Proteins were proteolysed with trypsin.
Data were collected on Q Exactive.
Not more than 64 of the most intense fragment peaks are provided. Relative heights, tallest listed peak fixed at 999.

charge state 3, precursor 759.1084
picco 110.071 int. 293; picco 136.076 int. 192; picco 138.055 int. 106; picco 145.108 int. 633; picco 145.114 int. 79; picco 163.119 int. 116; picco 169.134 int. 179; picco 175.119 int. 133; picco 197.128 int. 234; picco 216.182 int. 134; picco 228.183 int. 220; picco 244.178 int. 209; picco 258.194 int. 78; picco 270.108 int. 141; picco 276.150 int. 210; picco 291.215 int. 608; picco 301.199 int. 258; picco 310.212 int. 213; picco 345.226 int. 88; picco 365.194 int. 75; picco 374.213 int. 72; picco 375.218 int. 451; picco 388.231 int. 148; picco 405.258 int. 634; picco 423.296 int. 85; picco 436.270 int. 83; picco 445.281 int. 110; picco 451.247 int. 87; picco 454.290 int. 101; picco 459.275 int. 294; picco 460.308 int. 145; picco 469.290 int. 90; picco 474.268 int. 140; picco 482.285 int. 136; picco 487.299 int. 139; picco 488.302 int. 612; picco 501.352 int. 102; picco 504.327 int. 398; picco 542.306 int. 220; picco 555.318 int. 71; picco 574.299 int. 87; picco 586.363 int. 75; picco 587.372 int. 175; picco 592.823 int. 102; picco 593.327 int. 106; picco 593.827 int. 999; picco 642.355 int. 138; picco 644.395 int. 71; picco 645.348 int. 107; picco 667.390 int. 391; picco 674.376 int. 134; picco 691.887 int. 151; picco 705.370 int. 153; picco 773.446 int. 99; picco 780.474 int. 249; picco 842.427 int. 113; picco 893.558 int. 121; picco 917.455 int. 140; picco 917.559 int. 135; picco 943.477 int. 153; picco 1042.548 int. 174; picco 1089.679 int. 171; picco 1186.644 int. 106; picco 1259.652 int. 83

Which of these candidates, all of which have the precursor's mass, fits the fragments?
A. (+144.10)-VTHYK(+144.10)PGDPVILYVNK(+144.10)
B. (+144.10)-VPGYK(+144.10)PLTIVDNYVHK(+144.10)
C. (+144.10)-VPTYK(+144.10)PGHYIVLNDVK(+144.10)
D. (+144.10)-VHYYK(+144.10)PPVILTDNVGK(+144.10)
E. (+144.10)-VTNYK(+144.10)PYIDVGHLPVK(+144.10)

Best fit: A
b and y ions matched to peaks: 16 for A, 2 for B, 2 for C, 2 for D and 6 for E.

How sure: near certain, 99%
Ion assignments: [(110.071, "imm(H)"), (136.076, "imm(Y)"), (145.108, "whole tag"), (169.134, "PV-CO internal"), (197.128, "PV internal"), (216.182, "a1"), (244.178, "b1"), (270.108, "PGD internal"), (291.215, "y1"), (310.212, "PVI internal"), (345.226, "b2"), (388.231, "y2-NH3"), (405.258, "y2"), (423.296, "PVIL internal"), (436.270, "YK(+144.10) internal"), (454.290, "a3"), (459.275, "b5²⁺"), (482.285, "b3"), (487.299, "y3-NH3"), (488.302, "y7-NH3²⁺"), (504.327, "y3"), (542.306, "K(+144.10)PGD internal"), (586.363, "PVILY internal"), (593.827, "b8²⁺"), (642.355, "b9²⁺"), (645.348, "b4"), (667.390, "y4"), (674.376, "THYK(+144.10) internal"), (691.887, "b10²⁺"), (780.474, "y5"), (893.558, "y6"), (1089.679, "y8"), (1186.644, "b8")]